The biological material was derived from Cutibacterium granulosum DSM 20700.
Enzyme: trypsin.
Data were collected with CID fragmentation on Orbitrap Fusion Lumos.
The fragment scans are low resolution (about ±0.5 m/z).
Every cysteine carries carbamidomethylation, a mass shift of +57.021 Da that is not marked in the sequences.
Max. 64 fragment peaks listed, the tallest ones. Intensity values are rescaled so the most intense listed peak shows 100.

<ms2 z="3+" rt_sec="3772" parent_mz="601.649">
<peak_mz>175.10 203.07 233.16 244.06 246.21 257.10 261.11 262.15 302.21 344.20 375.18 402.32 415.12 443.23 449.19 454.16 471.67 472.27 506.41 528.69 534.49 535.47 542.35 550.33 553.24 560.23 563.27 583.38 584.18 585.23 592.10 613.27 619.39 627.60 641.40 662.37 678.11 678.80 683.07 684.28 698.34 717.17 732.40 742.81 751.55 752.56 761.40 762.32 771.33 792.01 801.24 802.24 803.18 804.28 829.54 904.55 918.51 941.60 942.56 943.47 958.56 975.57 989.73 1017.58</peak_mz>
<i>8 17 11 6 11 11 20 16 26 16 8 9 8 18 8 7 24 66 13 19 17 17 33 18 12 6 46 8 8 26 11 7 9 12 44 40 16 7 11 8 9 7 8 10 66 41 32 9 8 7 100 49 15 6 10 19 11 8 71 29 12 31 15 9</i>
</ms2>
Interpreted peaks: y5(2+) at 244.06 | y11(2+) at 592.10 | y12(2+) at 627.60 | y13(2+) at 678.11 | y14(2+) at 751.55 | y15(2+) at 801.24 | b2 at 203.07 | b3 at 302.21 | b4 at 449.19 | b5 at 550.33 | a2 at 175.10 | y10(2+) or y15(3+) at 534.49
Sequences that fit:
- AMVFTADQALHMGLLGK: 0.90
Monoisotopic mass: 1801.9219 Da
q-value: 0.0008
From protein: Phosphodiesterase (L860_04770, A0A9X5LU51)
Location: 305-321
Precursor neutral mass: 1801.925 Da
Stretches of unproven order: A1-M2, D7-M12, G13-K17